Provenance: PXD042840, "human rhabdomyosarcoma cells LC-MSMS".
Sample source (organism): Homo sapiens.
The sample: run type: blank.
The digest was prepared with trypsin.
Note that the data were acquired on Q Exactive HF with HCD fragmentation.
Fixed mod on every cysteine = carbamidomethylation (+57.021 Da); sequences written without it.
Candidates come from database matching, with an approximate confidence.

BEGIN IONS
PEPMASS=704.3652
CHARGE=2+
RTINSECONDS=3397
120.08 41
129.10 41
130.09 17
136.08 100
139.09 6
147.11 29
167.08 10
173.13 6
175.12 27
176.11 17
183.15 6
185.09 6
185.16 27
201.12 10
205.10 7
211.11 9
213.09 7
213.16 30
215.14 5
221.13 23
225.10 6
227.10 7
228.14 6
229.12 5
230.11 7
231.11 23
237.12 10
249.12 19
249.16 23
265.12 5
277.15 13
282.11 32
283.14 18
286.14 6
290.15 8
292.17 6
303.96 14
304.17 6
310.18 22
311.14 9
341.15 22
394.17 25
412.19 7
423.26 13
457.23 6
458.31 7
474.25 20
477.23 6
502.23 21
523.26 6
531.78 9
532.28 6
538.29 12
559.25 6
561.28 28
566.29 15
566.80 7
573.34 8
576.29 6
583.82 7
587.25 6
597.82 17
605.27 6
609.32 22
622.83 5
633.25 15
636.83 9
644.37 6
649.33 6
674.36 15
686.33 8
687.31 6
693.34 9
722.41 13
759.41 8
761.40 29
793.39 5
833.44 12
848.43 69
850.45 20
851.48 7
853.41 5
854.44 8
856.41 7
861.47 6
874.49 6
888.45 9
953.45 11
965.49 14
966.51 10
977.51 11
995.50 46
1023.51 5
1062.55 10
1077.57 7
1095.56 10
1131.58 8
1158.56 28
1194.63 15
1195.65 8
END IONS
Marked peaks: 147.11 = y1 +K, 310.18 = y2 +Y, 423.26 = y3 +L, 538.29 = y4 +D, 609.32 = y5 +A, 722.41 = y6 +L, 965.49 = y8 +DQ, 1062.55 = y9 +P, 531.78 = y9²⁺, 1131.58 = y10 +S[Dehydrated], 566.29 = y10²⁺, 622.83 = y11²⁺ +I, 277.15 = b2 +YI, 129.10 = y1-H2O, 130.09 = y1-NH3, 292.17 = y2-H2O, 833.44 = y7-NH3, 474.25 = y8-H2O²⁺, 523.26 = y9-NH3²⁺, 853.41 = b8-NH3, 249.16 = a2, 282.11 = internal S[Dehydrated]PD, 341.15 = internal PDQ, 136.08 = Imm-Y
Sequence: YIS[Dehydrated]PDQLADLYK
Assignment confidence: probable, 90%
Mods: dehydration on S3 | Elemental formula: C66H98N14O20 | Monoisotopic mass: 1406.7082 Da | Share of listed intensity explained: 33% | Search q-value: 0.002 | From protein: Alpha-enolase (ENO1, P06733) | Position in protein: 270-281 | Observed mass: 1406.716 Da | Order taken from the database: D5-Q6